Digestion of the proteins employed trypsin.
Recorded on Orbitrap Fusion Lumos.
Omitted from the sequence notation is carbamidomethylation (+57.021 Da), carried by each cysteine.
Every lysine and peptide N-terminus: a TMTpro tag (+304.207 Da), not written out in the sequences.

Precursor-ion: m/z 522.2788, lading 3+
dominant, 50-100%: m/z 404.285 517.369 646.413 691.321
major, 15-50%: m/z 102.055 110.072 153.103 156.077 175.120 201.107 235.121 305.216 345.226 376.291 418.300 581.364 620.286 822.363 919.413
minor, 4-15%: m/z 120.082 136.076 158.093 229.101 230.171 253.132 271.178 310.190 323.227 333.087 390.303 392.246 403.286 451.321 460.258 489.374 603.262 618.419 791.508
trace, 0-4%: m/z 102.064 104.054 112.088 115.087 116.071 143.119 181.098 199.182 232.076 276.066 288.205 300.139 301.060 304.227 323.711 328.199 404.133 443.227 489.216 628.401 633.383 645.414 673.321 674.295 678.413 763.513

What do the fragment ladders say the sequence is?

With m/z 522.2788 and charge 3+, the precursor has a neutral mass of 1563.815 Da.

y series | from C-terminus | start H2O + H+ (19.018):
y1 175.120: +156.102 = R
y2 288.205: +113.085 = L/I
y3 345.226: +57.021 = G
y4 460.258: +115.032 = D
y5 620.286: +160.028 = C(+57.02)
y6 691.321: +71.035 = A
y7 822.363: +131.042 = M
y8 919.413: +97.050 = P
Step from the last y ion to MH+: 645.41 = a stretch of undetermined residues

b series from the N-terminal end, starting value H+ (1.007):
b1 404.285: +403.278 = V with the terminal +304.21
b2 517.369: +113.084 = L/I
b3 646.413: +129.044 = E

The matched sequence, VIEPMACDGLR, has a theoretical mass of 1563.807 Da. The ladders do not distinguish L from I.

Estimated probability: 0.99
Peak assignments: Imm-E 102.055, Imm-M 104.054, Imm-R-NH3 112.088, y1-NH3 158.093, y1 175.120, int PM-CO 201.107, int PM 229.101, int AC 232.076, y2-NH3 271.178, int CD 276.066, y2 288.205, int PMA 300.139, whole tag 305.216, y3-NH3 328.199, int CDG 333.087, y3 345.226, a1 376.291, b1 404.285, y4-NH3 443.227, y4 460.258, a2 489.374, b2 517.369, y5-NH3 603.262, a3 618.419, y5 620.286, b3-H2O 628.401, b3 646.413, y6-NH3 674.295, y6 691.321, y7 822.363, y8 919.413